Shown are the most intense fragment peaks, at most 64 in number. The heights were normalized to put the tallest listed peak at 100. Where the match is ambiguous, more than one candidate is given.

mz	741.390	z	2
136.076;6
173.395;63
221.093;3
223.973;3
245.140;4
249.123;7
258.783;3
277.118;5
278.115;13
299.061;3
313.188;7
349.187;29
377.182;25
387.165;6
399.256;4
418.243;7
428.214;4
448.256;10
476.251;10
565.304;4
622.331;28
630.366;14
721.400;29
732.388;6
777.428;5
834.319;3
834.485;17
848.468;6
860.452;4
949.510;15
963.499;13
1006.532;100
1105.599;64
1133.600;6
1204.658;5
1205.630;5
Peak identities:
418.24: y(4)
565.30: y(5) +F
622.33: y(6) +G
721.40: y(7) +V
834.49: y(8) +I
949.51: y(9) +D
1006.53: y(10) +G
1105.60: y(11) +V
221.09: b(2) +YG
278.12: b(3) +G
377.18: b(4) +V
476.25: b(5) +V
860.45: b(9)
349.19: a(4)
448.26: a(5)
732.39: prec-H2O^2
313.19: int GGVV
136.08: Y immonium
Match: YGGVVGDIVGFAATR
Assignment confidence: secure, 99%
Modified residues: none; Formula: C67H104N18O20; Explained intensity: 70%; Bond coverage: 10 of 14; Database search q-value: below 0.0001; From protein: DNA translocase SpoIIIE (spoIIIE, A0A0D8FYH9); Protein positions: 137-151; Taxon: Ferrimicrobium acidiphilum; Neutral mass: 1480.765 Da; Order not fixed by the main ion series: Y1-G2, A12-R15

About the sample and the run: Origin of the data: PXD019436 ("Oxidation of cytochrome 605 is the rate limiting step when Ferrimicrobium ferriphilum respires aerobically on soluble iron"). The sample analysed here came from Ferrimicrobium acidiphilum DSM 19497. The sample: run type: fraction series; strain: DSM 19497; material: cells; fraction: basic reverse phase fraction 01. Digestion was done with trypsin. Fragment spectra were generated by HCD and measured on Orbitrap Fusion.